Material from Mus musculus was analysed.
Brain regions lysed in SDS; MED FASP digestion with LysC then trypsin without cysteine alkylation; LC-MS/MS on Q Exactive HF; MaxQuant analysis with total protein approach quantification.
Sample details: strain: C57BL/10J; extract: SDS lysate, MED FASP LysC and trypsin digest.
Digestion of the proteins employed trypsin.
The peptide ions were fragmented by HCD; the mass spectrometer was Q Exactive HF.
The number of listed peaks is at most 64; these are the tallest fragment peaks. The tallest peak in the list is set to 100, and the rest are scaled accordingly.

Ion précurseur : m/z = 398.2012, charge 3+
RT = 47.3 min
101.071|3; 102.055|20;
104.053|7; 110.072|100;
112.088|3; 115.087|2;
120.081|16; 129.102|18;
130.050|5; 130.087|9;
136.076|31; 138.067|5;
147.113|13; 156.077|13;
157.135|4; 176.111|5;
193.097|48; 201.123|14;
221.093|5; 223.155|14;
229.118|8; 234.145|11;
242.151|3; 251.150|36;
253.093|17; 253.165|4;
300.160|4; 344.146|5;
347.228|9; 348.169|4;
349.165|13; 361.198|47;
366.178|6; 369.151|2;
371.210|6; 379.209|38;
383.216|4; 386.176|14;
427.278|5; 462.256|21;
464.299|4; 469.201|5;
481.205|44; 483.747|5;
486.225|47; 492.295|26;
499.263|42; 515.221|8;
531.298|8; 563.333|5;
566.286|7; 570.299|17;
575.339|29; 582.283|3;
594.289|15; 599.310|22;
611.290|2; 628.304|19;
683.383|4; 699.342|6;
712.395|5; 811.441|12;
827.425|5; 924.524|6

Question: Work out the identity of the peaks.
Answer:
110.072  imm. H
112.088  imm. R-17
138.067  y1-18
156.077  y1
253.093  b2
300.160  y5^2
344.146  internal DLD
348.169  b3-18
366.178  b3
383.216  y3
469.201  y4-17
481.205  b4
483.747  b8^2
486.225  y4
582.283  y5-17
594.289  b5
599.310  y5
712.395  y6
827.425  y7

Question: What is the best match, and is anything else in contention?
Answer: HDLDLICRAH
Reliability: 99%

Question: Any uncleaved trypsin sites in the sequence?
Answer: The peptide has 1, after R8.

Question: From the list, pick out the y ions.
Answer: y1, y3, y4, y5, y6 and y7.

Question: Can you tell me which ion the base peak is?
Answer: Ion: imm. H. m/z: 110.072. Corresponds to the immonium ion of histidine.

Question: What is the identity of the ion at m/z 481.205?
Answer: Assignment for m/z 481.205: b4, i.e. the first 4 residues (HDLD), charge 1+.